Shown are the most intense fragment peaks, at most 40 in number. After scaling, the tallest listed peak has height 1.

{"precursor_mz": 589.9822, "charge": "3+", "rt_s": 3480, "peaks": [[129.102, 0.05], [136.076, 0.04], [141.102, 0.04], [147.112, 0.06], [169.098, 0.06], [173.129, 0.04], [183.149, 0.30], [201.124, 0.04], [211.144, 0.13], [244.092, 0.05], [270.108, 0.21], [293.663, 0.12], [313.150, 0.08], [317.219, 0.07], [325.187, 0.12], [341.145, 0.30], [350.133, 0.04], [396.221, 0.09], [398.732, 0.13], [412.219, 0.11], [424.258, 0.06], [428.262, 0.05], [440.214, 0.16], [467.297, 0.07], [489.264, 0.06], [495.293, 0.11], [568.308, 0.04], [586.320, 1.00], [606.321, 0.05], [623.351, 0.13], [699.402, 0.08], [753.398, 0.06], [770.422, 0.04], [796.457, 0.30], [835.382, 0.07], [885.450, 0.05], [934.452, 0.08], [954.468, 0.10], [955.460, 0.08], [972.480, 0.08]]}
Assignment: APLNVQFN[Deamidated]SPLPGDAVK (85%) or APLNVQ[Deamidated]FNSPLPGDAVK (15%)
Mods: deamidation on N8; Calculated monoisotopic mass: 1766.9203 Da; Precursor mass error: +2.5 ppm; Bonds covered: 12 of 16; Taxon: Homo sapiens; Observed mass: 1766.925 Da
Peak annotations for the first candidate:
129.102: y1-18
141.102: a2
147.112: y1
169.098: b2
183.149: PL-28 internal
211.144: PL internal
244.092: GDA internal
270.108: PGD internal
293.663: y6^2
317.219: y3
325.187: PLN internal
341.145: PGDA internal
350.133: FN[Deamidated]S internal
396.221: b4
398.732: y8^2
424.258: PLNV internal
440.214: PGDAV internal
467.297: a5
489.264: y5
495.293: b5
568.308: y6-18
586.320: y6
606.321: b6-17
623.351: b6
699.402: y7
753.398: b7-17
770.422: b7
796.457: y8
885.450: b8
954.468: b9-18
955.460: b9-17
972.480: b9

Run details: Origin (species): Homo sapiens. The sample: method: SILAC-SPROX, Q Exactive; silac mixed cell lines: MCF-7 and MDA-MB-231. Digestion: trypsin. Fragmentation was carried out by HCD.